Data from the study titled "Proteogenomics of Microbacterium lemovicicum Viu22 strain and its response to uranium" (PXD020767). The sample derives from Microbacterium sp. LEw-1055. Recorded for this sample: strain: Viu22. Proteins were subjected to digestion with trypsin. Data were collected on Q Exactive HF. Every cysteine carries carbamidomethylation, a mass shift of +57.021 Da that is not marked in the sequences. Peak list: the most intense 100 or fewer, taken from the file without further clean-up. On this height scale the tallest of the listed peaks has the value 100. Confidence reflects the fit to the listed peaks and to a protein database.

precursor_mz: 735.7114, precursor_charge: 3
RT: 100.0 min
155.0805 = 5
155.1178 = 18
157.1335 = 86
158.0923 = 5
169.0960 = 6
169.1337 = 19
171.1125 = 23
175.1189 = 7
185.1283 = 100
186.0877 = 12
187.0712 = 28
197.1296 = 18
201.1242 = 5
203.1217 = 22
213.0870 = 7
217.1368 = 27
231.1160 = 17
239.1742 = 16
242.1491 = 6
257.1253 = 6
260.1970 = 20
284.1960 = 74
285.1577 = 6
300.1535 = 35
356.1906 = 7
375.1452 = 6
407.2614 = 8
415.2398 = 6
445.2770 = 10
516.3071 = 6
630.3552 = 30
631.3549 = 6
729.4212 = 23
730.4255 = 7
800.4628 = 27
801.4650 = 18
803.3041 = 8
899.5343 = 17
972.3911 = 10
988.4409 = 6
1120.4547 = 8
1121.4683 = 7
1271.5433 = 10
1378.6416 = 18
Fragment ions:
260.1970	y2 +IK
407.2614	y3 +F
1378.6416	y13
185.1283	b2 +AI
284.1960	b3 +V
415.2398	b4 +M
157.1335	a2
171.1125	int(IG)
187.0712	int(GE)
203.1217	int(VM-CO)
231.1160	int(VM)
300.1535	int(IGE)
Peptide matches:
- AIVMIGEIGGDAEERAADFIK 0.90
Molecular formula: C96H157N25O32S; Error: -1.1 ppm; Explained intensity: 54%; Neutral mass: 2204.112 Da
Apparently also in the isolation window: SGETEDTTIADLAVAVNAGQIK (3+, m/z 735.04): y4 445.2770, y6 630.3552, y7 729.4212, y8 800.4628, y9 899.5343, b11 1120.4547